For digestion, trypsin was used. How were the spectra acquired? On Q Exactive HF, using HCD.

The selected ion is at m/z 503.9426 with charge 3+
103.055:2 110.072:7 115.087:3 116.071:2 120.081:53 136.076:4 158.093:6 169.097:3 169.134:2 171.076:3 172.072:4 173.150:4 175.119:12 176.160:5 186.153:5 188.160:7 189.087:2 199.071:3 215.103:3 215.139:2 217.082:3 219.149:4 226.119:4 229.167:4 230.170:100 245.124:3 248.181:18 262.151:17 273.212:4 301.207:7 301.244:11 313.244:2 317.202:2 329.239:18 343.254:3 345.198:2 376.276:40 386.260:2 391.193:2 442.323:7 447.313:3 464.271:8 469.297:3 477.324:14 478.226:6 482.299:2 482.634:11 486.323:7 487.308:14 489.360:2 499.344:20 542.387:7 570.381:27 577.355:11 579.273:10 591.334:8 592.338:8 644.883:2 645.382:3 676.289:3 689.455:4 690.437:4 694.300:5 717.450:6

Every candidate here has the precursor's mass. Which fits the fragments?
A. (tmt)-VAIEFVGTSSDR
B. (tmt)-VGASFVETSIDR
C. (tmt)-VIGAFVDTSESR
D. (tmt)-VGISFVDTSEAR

C ((tmt)-VIGAFVDTSESR).

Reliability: 99%
Interpreted peaks: immonium F at 120.081 | y1-NH3 at 158.093 | y1 at 175.119 | whole tag at 230.170 | y2-NH3 at 245.124 | y2 at 262.151 | a1 at 301.244 | b1 at 329.239 | y3 at 391.193 | b2 at 442.323 | y4 at 478.226 | b3 at 499.344 | a4 at 542.387 | b4 at 570.381 | y5 at 579.273 | y6-H2O at 676.289 | a5 at 689.455 | y6 at 694.300 | b5 at 717.450